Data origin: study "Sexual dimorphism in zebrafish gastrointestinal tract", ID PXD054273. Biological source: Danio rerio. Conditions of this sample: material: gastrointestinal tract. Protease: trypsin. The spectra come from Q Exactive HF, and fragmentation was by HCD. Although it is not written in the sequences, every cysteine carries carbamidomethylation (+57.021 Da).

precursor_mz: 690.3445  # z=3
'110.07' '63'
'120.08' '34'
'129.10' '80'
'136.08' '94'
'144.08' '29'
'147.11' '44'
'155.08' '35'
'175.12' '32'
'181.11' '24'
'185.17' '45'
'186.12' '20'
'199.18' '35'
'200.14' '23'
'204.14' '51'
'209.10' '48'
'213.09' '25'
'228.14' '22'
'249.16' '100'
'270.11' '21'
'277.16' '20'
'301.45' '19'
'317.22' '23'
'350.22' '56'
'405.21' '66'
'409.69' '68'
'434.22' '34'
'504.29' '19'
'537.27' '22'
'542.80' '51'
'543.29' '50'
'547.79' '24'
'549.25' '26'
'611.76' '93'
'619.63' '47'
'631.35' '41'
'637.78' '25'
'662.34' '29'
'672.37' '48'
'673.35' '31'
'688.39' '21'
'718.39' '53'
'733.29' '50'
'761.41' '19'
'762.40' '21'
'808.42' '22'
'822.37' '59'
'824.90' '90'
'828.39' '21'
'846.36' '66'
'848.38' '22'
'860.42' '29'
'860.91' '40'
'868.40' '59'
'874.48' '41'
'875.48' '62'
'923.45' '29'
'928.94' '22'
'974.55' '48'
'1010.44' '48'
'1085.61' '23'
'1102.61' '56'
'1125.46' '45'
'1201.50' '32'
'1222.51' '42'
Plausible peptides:
* VIHAPQEEEIDSLKDM[Oxidation]AK (confidence 85%)
PTMs: oxidation on M16
Calculated mass: 2068.0147 Da
Share of listed intensity explained: 21%
Neutral mass: 2068.012 Da
Order taken from the database: V1-I2, P5-I10, S12-A17
Fragment matches:
110.07  imm. H
129.10  y1-H2O+
147.11  y1+
185.17  a2+
200.14  y2-H2O+
350.22  b3+
619.63  y16+++
808.42  y7+
824.90  y14++
860.42  y15++
923.45  y8+
928.94  y16++